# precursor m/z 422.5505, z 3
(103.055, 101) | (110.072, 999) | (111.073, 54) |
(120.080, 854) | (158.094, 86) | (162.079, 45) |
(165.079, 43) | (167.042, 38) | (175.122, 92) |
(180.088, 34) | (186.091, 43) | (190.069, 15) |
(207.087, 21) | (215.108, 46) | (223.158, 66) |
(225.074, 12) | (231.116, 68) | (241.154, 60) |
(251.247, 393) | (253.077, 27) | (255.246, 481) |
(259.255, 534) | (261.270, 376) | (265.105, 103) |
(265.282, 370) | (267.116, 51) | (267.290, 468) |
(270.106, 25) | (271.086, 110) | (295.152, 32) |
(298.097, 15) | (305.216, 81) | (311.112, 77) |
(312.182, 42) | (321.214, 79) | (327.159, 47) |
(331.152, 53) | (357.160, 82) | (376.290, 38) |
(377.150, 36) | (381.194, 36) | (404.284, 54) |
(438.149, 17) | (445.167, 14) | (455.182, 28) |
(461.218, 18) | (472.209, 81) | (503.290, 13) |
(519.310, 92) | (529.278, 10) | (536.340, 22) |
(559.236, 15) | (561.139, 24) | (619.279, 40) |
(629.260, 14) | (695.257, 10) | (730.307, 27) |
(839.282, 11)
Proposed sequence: (tmtpro)-VDQFC(cam)HR, high
Modifications: a TMTpro tag on the N-terminus and carbamidomethylation on C5; Molecular formula: C48[13C]7H85N15[15N]2O15S; Monoisotopic mass: 1264.6307 Da; Bond coverage: 6 of 6; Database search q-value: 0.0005; Neutral mass: 1264.630 Da
Ion assignments: y(1) 175.122; y(2) 312.182; y(3) 472.209; y(4) 619.279; b(1) 404.284; b(2) 519.310; y(1)-NH3 158.094; y(2)-NH3 295.152; y(3)-NH3 455.182; y(5)-NH3 730.307; a(1) 376.290; int(FC(cam)H) 445.167; imm H 110.072; imm F 120.080; intact tag 305.216

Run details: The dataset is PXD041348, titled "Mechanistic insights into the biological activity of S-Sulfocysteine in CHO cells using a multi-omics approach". This sample is of Cricetulus griseus origin. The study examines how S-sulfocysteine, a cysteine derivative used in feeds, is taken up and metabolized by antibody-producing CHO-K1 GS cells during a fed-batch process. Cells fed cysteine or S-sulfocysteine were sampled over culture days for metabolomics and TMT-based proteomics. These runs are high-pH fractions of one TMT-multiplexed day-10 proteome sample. Sample conditions: run type: fraction series; strain: CHO-K1 GS; material: cells; extract: tryptic peptides, high pH reversed-phase fraction; fraction: fraction 2. Proteins were digested with trypsin. The measurements were made on timsTOF Pro.